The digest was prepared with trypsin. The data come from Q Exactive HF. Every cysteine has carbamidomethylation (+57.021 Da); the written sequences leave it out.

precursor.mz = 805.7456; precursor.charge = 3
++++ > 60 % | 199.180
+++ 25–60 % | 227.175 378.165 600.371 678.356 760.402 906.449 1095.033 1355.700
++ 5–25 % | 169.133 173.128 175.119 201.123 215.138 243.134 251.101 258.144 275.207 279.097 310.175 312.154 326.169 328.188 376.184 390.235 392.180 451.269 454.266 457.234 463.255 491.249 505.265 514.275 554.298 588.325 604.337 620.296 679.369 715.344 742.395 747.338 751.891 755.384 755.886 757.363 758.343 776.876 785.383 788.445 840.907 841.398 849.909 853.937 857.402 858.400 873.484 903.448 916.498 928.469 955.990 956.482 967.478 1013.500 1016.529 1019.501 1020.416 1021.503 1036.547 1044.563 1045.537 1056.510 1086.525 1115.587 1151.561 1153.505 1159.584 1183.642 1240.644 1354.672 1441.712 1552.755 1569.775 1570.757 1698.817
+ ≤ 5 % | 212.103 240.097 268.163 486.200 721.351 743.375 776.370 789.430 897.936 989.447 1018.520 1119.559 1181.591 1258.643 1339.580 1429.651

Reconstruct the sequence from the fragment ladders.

Precursor neutral mass is 2414.215 Da (m/z 805.7456, charge state 3+).

In the y series, reading runs from the C-terminus and begins at water plus a proton (19.018):
y2 275.207: +256.189 = a gap consistent with K + K
y? 600.371: +325.164 = an unread stretch
y? 760.402: +160.031 = C(+57.02)
y? 873.484: +113.082 = L/I
y? 1036.547: +163.063 = Y
y? 1240.644: +204.097 = maybe F + G; order not shown
y? 1354.672: +114.028 = N
y? 1441.712: +87.040 = S
y? 1569.775: +128.063 = Q
y? 1698.817: +129.042 = E
Subtract the last y ion from the whole peptide (MH+): 716.41 = an unread stretch

Reading from the N-terminal end, the b series starts at a proton (1.007):
b2 227.175: +226.168 = a gap consistent with L/I + L/I
b3 390.235: +163.060 = Y
b4 505.265: +115.030 = D
b5 604.337: +99.072 = V

Across the two ladders, b 604.337 to the complement of y 1698.817: 113.08 = L/I

Sequence with mass gaps: (226.168 Da)YDVLEQSN(204.097 Da)YLC(325.164 Da)(256.189 Da). L = Leu or Ile.

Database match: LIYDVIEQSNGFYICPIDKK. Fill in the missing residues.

LI weighs 226.168, for the gap of 226.168.
GF weighs 204.090, for the gap of 204.097.
PID weighs 325.164, for the gap of 325.164.
KK weighs 256.190, for the gap of 256.189.
Peptide mass: 2414.219 Da (calculated).

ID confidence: confident
Assignments: 199.180 (a(2)); 215.138 (internal-IE-CO); 227.175 (b(2)); 243.134 (internal-IE); 251.101 (internal-YD-CO); 275.207 (y(2)); 279.097 (internal-YD); 326.169 (internal-PID); 328.188 (internal-DVI); 378.165 (internal-YDV); 390.235 (b(3)); 392.180 (internal-IYD); 454.266 (internal-PIDK); 486.200 (internal-CPID); 491.249 (internal-IYDV); 505.265 (b(4)); 600.371 (y(5)); 604.337 (b(5)); 721.351 (y(12)++); 742.395 (y(6)-H2O); 743.375 (y(6)-NH3); 760.402 (y(6)); 776.876 (y(13)-NH3++); 785.383 (y(13)++); 840.907 (y(14)-H2O++); 841.398 (y(14)-NH3++); 849.909 (y(14)++); 873.484 (y(7)); 897.936 (y(15)-NH3++); 906.449 (y(15)++); 955.990 (y(16)++); 1013.500 (y(17)++); 1036.547 (y(8)); 1086.525 (y(18)-NH3++); 1095.033 (y(18)++); 1151.561 (y(19)++); 1240.644 (y(10)); 1354.672 (y(11)); 1441.712 (y(12)); 1552.755 (y(13)-NH3); 1569.775 (y(13)); 1698.817 (y(14))